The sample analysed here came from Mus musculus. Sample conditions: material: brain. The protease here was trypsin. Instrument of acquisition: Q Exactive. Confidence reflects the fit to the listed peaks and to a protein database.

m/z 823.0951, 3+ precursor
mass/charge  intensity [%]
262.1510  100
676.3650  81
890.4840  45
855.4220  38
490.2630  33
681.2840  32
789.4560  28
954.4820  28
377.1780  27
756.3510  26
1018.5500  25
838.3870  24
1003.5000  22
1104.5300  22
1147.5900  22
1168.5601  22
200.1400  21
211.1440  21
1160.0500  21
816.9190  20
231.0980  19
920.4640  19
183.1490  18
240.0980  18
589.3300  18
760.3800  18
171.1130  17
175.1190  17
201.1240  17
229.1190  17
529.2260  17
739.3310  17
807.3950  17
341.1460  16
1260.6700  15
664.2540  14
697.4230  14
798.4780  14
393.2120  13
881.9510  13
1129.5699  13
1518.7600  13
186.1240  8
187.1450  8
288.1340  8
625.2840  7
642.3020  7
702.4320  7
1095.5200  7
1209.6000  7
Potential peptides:
#1 YSGLASDLLTWIEQTISVLN(deam)SR - 0.99
Modifications: deamidation on N20 | Error: -0.3 ppm | Bonds covered: 13 of 21 | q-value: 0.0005 | From protein: Spectrin beta chain, erythrocytic (Sptb, P15508) | Taxon: Mus musculus | Observed mass: 2466.263 Da
Peak labels: 262.1510: y2; 676.3650: y6; 890.4840: y8; 490.2630: y4; 789.4560: y7; 377.1780: y3; 1018.5500: y9; 1003.5000: b10-H2O; 1147.5900: y10; 920.4640: b9; 589.3300: y5; 171.1130: internal GL; 175.1190: y1; 201.1240: internal IS; 229.1190: internal DL; 807.3950: b8; 1260.6700: y11; 1129.5699: y10-H2O; 288.1340: internal TW